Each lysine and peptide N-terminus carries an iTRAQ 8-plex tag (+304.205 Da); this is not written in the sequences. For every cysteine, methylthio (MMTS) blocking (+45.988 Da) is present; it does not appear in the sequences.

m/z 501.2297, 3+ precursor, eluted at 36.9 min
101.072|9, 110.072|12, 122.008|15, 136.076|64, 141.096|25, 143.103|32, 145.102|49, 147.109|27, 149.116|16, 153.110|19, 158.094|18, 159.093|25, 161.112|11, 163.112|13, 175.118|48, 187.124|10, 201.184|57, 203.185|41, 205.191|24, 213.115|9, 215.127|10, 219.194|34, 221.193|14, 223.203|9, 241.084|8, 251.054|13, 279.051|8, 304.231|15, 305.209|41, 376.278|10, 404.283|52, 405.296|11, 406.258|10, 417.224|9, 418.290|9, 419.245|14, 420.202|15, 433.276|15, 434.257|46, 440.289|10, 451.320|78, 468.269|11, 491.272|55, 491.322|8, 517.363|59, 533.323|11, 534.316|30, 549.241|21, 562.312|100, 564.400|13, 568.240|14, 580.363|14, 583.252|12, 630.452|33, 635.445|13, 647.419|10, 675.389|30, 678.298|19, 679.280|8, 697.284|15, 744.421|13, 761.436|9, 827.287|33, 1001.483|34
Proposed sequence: EGALCEENMR
P(correct): 99%
Mods: only the fixed ones
Theoretical neutral mass: 1500.6678 Da
Precursor error: -0.3 ppm
Share of listed intensity explained: 31%
Cleavages seen: 8 of 9
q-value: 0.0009
Protein: Elongation factor 2 (EEF2, P13639)
Residues: 689-698
Neutral mass: 1500.667 Da
Stretches of unproven order: N8-M9
Explained peaks: y1-NH3 at 158.094; y1 at 175.118; intact tag at 305.209; a1 at 406.258; y3 at 420.202; b1 at 434.257; b2 at 491.272; a3 at 534.316; y4 at 549.241; b3 at 562.312; b4 at 675.389; y5 at 678.298; y6 at 827.287

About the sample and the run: The analysed material came from Homo sapiens. The sample: strain: Calu-3; material: cells. Proteins were subjected to digestion with trypsin. The instrument in this experiment was TripleTOF 5600.